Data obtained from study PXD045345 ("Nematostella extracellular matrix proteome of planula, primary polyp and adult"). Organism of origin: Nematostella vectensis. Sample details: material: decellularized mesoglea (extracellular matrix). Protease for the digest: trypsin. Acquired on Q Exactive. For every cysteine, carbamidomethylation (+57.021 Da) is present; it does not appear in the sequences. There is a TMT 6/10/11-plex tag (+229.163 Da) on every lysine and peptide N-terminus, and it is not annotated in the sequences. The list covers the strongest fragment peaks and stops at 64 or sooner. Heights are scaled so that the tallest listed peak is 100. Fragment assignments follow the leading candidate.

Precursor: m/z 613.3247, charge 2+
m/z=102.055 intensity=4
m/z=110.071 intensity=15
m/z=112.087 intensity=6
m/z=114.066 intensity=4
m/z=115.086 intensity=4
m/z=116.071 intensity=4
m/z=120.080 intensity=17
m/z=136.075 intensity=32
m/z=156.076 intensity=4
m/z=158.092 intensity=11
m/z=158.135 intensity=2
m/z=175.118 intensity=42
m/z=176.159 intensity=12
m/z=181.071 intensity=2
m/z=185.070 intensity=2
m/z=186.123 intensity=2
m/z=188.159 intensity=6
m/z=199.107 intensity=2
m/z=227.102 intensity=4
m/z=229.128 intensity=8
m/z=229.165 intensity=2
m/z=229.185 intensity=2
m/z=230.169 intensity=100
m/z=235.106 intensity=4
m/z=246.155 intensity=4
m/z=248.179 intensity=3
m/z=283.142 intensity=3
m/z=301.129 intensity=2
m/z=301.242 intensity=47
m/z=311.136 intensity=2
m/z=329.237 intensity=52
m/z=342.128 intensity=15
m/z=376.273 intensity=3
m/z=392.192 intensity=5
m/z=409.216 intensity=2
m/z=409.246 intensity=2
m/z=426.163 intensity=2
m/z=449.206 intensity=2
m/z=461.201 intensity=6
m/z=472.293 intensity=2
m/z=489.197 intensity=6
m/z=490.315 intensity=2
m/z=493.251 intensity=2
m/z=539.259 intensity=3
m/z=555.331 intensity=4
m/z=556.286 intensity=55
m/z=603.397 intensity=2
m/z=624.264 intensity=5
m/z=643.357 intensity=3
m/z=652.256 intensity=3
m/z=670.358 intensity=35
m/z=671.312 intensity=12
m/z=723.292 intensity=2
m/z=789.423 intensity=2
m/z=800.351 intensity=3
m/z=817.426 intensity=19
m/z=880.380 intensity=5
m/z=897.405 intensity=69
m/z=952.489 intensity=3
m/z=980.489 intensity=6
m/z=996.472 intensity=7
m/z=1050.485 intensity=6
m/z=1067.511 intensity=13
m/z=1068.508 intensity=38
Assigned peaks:
175.118 y1 +R
246.155 y2 +A
409.216 y3 +Y
556.286 y4 +F
671.312 y5 +D
800.351 y6 +E
897.405 y7 +P
449.206 y7^2
329.237 b1 +V
555.331 b3 +PE
670.358 b4 +D
817.426 b5 +F
980.489 b6 +Y
158.092 y1-NH3
229.128 y2-NH3
392.192 y3-NH3
539.259 y4-NH3
880.380 y7-NH3
301.242 a1
952.489 a6
199.107 int. PE-CO
227.102 int. PE
235.106 int. YA
283.142 int. FY-CO
311.136 int. FY
342.128 int. PED
426.163 int. DFY
489.197 int. PEDF
652.256 int. PEDFY
723.292 int. PEDFYA
102.055 immonium E
112.087 immonium R-NH3
120.080 immonium F
136.075 immonium Y
230.169 tag ion
Suggested sequence: VPEDFYAR
Conf.: almost certain
Modifications: only the fixed ones
Theoretical neutral mass: 1224.6342 Da
Mass error: +0.5 ppm
Share of listed intensity explained: 79%
Bonds covered: 7 of 7
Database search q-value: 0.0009
Protein match: Phosphorylase b kinase regulatory subunit (NEMVEDRAFT_v1g191111, A7SLK1)
Position in protein: 1055-1062